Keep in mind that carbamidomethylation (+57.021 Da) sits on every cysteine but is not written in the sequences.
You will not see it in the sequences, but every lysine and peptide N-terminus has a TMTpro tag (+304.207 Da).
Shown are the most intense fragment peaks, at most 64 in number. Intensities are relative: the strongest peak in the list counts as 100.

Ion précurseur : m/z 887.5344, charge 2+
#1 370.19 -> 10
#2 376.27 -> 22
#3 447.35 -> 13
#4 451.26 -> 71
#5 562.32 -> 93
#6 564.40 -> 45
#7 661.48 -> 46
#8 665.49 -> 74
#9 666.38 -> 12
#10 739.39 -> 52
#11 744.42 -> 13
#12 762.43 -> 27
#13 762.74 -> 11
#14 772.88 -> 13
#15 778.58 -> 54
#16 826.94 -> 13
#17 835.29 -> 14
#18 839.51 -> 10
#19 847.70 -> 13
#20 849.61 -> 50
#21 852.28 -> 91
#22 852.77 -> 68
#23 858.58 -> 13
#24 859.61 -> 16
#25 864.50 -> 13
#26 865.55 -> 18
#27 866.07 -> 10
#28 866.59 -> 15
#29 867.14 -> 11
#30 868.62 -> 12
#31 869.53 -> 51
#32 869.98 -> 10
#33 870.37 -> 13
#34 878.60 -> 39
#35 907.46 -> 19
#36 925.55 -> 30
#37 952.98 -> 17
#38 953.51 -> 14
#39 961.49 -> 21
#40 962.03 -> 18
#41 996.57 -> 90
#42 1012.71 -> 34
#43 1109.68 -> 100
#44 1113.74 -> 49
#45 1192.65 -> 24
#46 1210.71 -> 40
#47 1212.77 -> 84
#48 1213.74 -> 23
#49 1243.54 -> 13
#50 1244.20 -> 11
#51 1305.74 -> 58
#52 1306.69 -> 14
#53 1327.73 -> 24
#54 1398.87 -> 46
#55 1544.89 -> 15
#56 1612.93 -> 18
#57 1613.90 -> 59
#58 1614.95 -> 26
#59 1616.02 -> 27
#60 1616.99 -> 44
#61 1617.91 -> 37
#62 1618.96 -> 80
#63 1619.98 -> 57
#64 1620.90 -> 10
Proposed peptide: AADVTYALTLK (very high)
Modifications: only the fixed ones
Molecular formula: C69[13C]14H138N14[15N]4O23
Theoretical neutral mass: 1773.0533 Da
Precursor mass error: +0.5 ppm
Share of listed intensity explained: 56%
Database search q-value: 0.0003
Protein match: Low molecular weight antigen MTB12-like C-terminal domain-containing protein (KY5_1647c, A0A291Q5A2)
Organism: Streptomyces formicae
Observed mass: 1773.054 Da
Residues whose order the peaks leave open: none
Labelled peaks: 376.27 (b(1)), 447.35 (b(2)), 451.26 (y(1)), 562.32 (b(3)), 564.40 (y(2)), 661.48 (b(4)), 665.49 (y(3)), 666.38 (y(3) M+1), 744.42 (b(5)-H2O), 762.43 (b(5)), 778.58 (y(4)), 849.61 (y(5)), 878.60 (p-H2O++), 907.46 (b(6)-H2O), 925.55 (b(6)), 996.57 (b(7)), 1012.71 (y(6)), 1109.68 (b(8)), 1113.74 (y(7)), 1192.65 (b(9)-H2O), 1210.71 (b(9)), 1212.77 (y(8)), 1213.74 (y(8) M+1), 1305.74 (b(10)-H2O), 1306.69 (b(10)-H2O M+1), 1327.73 (y(9)), 1398.87 (y(10))

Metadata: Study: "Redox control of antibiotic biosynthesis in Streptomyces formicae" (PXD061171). Source organism: Streptomyces formicae. Protease for the digest: trypsin. Data were collected with CID fragmentation on Orbitrap Eclipse. MS2 resolution: low (0.5 m/z tolerance).